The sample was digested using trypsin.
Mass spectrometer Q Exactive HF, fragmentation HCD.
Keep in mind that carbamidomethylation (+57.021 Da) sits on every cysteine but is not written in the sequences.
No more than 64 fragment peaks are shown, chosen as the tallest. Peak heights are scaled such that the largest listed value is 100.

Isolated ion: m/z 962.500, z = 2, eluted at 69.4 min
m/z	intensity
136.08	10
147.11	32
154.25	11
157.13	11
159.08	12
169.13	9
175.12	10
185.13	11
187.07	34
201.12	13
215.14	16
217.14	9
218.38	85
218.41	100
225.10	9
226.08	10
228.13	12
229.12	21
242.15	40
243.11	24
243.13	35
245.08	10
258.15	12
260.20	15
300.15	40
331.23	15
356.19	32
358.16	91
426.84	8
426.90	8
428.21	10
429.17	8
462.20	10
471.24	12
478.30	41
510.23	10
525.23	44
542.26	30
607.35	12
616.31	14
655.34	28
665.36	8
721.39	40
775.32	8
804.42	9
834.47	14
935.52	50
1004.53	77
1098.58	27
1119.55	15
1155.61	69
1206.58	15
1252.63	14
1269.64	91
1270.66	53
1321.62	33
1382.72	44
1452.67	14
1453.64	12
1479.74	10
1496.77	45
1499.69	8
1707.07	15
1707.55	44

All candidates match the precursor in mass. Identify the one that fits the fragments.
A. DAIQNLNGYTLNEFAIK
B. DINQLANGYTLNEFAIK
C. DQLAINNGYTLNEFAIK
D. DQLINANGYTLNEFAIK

DAIQNLNGYTLNEFAIK (A). Matches (b and y ions) = 18 for A, 13 for B, 14 for C and 12 for D.

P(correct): 0.90
Annotated peaks: y1 (147.11), y2 (260.20), y3 (331.23), y4 (478.30), y5 (607.35), y6 (721.39), y7 (834.47), y8 (935.52), y9 (1098.58), y10 (1155.61), y11 (1269.64), y12 (1382.72), y13 (1496.77), b2 (187.07), b3 (300.15), b4 (428.21), b5 (542.26), b6 (655.34), y11-NH3 (1252.63), y13-NH3 (1479.74), b5-NH3 (525.23), a2 (159.08), internal AI-CO (157.13), internal AI (185.13), internal TL (215.14), internal NL (228.13), internal IQ (242.15), internal QN (243.11), internal IQN (356.19), internal NEFA (462.20), immonium Y (136.08)